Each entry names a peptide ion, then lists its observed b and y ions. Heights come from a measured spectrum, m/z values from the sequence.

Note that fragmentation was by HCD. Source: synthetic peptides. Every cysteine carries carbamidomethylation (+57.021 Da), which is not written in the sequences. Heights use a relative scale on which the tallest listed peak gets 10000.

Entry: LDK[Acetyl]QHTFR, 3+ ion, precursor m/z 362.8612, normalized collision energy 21
(175.119,100) y1
(229.118,300) b2
(280.651,100) y4++
(322.187,200) y2
(344.680,100) y5++
(423.235,600) y3
(429.733,2600) y6++
(487.246,10000) y7++
(560.294,600) y4
(688.353,400) y5

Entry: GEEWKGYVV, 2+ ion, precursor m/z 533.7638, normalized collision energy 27
(118.086,8301) y1
(187.071,5601) b2
(217.155,2800) y2
(316.114,1300) b3
(425.690,700) b7++
(502.193,1100) b4
(565.334,1600) y5
(630.288,500) b5
(687.310,800) b6
(751.414,3501) y6
(850.373,10000) b7
(880.456,4700) y7
(949.441,9502) b8

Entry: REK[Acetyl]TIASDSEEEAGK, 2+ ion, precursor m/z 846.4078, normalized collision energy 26
(147.113,1400) y1
(204.134,6699) y2
(275.171,10000) y3
(404.214,3701) y4
(533.257,1899) y5
(557.304,1100) b4
(644.804,1600) b11++
(670.388,1801) b5
(741.425,3701) b6
(749.331,5400) y7
(943.484,9199) b8
(1159.559,4399) b10
(1288.602,5098) b11
(1417.644,8101) b12
(1488.681,7202) b13
(1545.703,1500) b14

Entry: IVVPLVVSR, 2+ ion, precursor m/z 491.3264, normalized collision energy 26
(213.160,6802) b2
(312.228,1700) b3
(335.716,4600) y6++
(361.219,200) y3
(385.250,3000) y7++
(460.288,500) y4
(573.372,400) y5
(670.425,10000) y6
(769.493,3201) y7
(868.561,300) y8

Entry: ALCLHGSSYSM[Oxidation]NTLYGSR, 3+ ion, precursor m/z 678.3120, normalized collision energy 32
(175.119,1000) y1
(185.128,700) b2
(262.151,400) y2
(319.172,3999) y3
(345.159,1500) b3
(482.236,10000) y4
(522.743,100) y9++
(538.745,200) b10++
(595.320,8599) y5
(612.263,100) b11++
(652.324,600) b6
(696.367,3301) y6
(719.808,900) b13++
(739.356,1000) b7
(788.346,500) y14++
(810.410,5298) y7
(826.388,2000) b8
(924.904,200) y16++
(957.446,600) y8
(989.451,1400) b9
(1044.478,500) y9
(1076.483,1100) b10
(1223.518,500) b11

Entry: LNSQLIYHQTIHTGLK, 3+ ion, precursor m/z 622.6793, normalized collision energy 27
(147.113,500) y1
(228.134,3101) b2
(315.166,900) b3
(317.218,200) y3
(418.266,400) y4
(443.225,200) b4
(517.791,1100) y9++
(555.325,400) y5
(599.322,1801) y10++
(599.814,1200) b10++
(655.864,2600) y11++
(656.356,2200) b11++
(712.406,3401) y12++
(769.457,600) y7
(776.436,1100) y13++
(803.920,300) b14++
(819.952,10000) y14++
(876.973,4900) y15++
(897.515,900) y8
(1034.574,800) y9
(1197.637,700) y10
(1198.621,700) b10

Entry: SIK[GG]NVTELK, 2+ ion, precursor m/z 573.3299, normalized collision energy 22
(147.113,1500) y1
(201.123,2100) b2
(260.197,2000) y2
(389.239,700) y3
(443.261,2600) b3
(473.272,10000) y7++
(490.287,1801) y4
(529.814,1000) y8++
(557.304,500) b4
(589.356,800) y5
(656.373,1100) b5
(703.398,4700) y6
(757.420,600) b6
(886.463,1300) b7
(945.536,6099) y7
(999.547,1500) b8

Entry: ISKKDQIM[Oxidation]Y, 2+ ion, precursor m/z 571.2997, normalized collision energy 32
(182.081,2749) y1
(201.123,3374) b2
(329.117,10000) y2
(329.218,750) b3
(350.703,250) b6++
(407.245,1000) b7++
(442.201,1250) y3
(457.313,1000) b4
(471.242,2000) y7++
(480.763,2749) b8++
(514.758,6626) y8++
(572.340,1250) b5
(700.399,6875) b6
(813.483,4250) b7
(941.476,3501) y7
(960.518,625) b8
(1028.508,6001) y8

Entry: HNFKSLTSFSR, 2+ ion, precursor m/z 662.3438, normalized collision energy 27
(175.119,900) y1
(252.109,10000) b2
(262.151,300) y2
(399.178,2500) b3
(409.219,300) y3
(463.259,600) y8++
(496.251,1000) y4
(527.273,1300) b4
(536.793,400) y9++
(593.814,8301) y10++
(597.299,1600) y5
(710.383,1500) y6
(727.389,300) b6
(797.415,6099) y7
(828.436,200) b7
(925.510,4700) y8
(1072.579,8599) y9
(1149.569,400) b10
(1186.621,3301) y10

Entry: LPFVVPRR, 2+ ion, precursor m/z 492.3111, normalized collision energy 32
(175.119,3201) y1
(211.144,1200) b2
(313.708,100) y5++
(358.213,600) b3
(387.243,800) y6++
(428.273,2000) y3
(435.769,10000) y7++
(457.281,500) b4
(527.341,1200) y4
(626.410,1300) y5
(773.478,2100) y6
(809.503,400) b7
(870.531,600) y7

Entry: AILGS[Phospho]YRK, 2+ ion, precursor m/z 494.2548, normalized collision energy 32
(147.113,1100) y1
(185.128,10000) b2
(298.213,600) b3
(303.214,300) y2
(345.652,100) y5++
(402.194,1300) y6++
(458.736,200) y7++
(466.277,1500) y3
(633.276,300) y4
(690.297,1100) y5
(803.381,3701) y6

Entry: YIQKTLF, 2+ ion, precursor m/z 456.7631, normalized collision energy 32
(166.086,5601) y1
(277.155,2200) b2
(318.689,900) y5++
(375.231,900) y6++
(636.372,10000) y5
(747.440,500) b6
(749.456,2800) y6